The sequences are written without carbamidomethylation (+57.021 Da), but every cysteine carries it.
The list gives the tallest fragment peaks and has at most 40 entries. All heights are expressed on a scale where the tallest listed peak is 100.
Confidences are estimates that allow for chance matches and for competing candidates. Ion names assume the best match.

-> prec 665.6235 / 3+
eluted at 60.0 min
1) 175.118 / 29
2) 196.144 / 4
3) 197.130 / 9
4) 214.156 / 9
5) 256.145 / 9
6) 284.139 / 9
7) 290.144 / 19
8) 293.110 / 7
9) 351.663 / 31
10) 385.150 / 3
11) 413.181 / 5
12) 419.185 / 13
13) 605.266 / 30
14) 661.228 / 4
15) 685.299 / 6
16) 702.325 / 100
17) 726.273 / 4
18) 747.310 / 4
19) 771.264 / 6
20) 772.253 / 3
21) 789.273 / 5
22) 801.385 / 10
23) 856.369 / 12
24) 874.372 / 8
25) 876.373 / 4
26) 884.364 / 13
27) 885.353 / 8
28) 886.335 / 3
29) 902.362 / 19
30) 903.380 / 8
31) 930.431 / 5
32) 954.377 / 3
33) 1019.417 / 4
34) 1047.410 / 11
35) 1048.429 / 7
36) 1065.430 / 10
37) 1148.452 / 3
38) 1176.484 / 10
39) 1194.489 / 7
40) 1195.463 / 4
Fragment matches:
175.118 → y_1
290.144 → y_2
419.185 → y_3
605.266 → y_4
702.325 → y_5
351.663 → y_5++
801.385 → y_6
930.431 → y_7
789.273 → b_6
902.362 → b_7
1065.430 → b_8
1194.489 → b_9
685.299 → y_5-NH3
385.150 → b_3-NH3
771.264 → b_6-H2O
772.253 → b_6-NH3
884.364 → b_7-H2O
885.353 → b_7-NH3
1047.410 → b_8-H2O
214.156 → a_2
874.372 → a_7
197.130 → int(VP)
256.145 → int(PW-CO)
284.139 → int(PW)
293.110 → int(YE)
413.181 → int(PWE)
Peptide: QLCSFEIYEVPWEDR with an aluminium ion in place of three protons (+23.958 Da); the site is not settled
Probability correct: 0.90
Taxon: Homo sapiens | Precursor neutral mass: 1993.849 Da

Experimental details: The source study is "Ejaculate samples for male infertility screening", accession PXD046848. Source organism: Homo sapiens. For digestion, trypsin was used. The experiment used Q Exactive HF as its mass spectrometer.